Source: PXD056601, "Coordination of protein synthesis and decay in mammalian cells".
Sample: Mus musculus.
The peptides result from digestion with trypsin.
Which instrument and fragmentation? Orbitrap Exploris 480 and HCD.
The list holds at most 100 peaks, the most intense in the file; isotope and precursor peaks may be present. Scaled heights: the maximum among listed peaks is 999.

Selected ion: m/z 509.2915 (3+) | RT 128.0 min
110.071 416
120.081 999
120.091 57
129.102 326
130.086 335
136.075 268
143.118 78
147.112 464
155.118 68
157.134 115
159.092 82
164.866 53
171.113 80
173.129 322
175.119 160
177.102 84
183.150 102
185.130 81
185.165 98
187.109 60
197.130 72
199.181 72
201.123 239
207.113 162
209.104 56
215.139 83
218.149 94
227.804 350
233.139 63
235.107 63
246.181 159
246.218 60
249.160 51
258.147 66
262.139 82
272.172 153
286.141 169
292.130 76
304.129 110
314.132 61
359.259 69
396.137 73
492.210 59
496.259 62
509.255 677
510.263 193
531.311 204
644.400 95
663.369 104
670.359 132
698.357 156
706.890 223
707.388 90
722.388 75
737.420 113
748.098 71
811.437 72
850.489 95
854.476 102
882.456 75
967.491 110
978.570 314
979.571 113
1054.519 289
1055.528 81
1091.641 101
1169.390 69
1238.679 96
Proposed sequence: none found